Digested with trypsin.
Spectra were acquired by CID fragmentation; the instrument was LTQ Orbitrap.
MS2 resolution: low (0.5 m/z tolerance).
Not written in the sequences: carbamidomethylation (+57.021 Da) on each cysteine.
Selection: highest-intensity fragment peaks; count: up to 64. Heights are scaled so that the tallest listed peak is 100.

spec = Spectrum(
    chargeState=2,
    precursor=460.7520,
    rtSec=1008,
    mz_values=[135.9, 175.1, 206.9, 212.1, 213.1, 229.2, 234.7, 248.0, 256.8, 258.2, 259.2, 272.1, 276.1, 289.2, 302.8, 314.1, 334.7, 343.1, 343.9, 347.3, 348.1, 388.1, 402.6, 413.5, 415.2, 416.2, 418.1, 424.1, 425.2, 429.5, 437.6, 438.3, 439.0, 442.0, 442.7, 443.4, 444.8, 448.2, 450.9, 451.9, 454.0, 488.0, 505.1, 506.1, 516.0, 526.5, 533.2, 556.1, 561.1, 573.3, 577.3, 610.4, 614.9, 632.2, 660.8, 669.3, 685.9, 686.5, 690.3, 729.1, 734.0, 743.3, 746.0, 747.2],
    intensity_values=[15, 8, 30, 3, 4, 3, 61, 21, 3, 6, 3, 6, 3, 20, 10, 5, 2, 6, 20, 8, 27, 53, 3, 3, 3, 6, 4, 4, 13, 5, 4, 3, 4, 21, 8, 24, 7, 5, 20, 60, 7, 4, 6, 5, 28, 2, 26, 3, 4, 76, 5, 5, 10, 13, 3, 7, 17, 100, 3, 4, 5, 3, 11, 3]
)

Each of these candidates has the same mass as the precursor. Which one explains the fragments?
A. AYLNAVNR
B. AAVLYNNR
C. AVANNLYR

AYLNAVNR, listed as A. b and y ions matched: 12 for A, 5 for B and 4 for C.

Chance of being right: 0.99
Peak annotations:
135.9 → Y immonium
175.1 → y1
206.9 → a2
234.7 → b2
272.1 → y2-NH3
289.2 → y2
343.9 → y6^2+
348.1 → b3
388.1 → y3
425.2 → y7^2+
451.9 → p-H2O^2+
533.2 → b5
573.3 → y5
632.2 → b6
669.3 → y6-NH3
686.5 → y6